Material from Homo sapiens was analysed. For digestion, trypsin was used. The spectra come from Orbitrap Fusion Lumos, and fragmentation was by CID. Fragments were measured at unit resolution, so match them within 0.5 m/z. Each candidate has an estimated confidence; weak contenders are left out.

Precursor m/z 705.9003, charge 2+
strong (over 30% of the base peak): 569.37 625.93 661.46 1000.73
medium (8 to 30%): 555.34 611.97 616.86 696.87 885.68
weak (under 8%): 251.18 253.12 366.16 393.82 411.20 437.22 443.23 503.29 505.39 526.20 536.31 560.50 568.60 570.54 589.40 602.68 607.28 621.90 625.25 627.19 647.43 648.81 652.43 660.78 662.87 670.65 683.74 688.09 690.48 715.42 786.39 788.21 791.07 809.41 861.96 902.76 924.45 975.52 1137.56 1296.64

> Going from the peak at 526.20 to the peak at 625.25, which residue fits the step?
The peaks are 99.05 apart, matching valine (V) with residue mass 99.07.

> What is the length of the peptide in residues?
Peptide length = 11 residues.

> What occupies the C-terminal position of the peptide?
The residue is alanine (A).

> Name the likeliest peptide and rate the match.
[+229.1629]-SWVLAVDHLAA [99%]

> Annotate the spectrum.
m/z 411.20: y4
m/z 526.20: y5
m/z 569.37: b8²⁺
m/z 616.86: b9-H2O²⁺
m/z 625.25: y6
m/z 625.93: b9²⁺
m/z 661.46: b10²⁺
m/z 696.87: p-H2O²⁺
m/z 715.42: b4
m/z 786.39: b5
m/z 885.68: b6
m/z 1000.73: b7
m/z 1137.56: b8

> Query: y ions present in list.
y4, y5 and y6.

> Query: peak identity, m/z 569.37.
That peak, m/z 569.37, is b8²⁺: the first 8 residues (SWVLAVDH), charge 2+.

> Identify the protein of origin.
Protein LEG1 homolog (LEG1, Q6P5S2), residues 239 to 249.

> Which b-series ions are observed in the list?
b4, b5, b6, b7, b8, b9 and b10.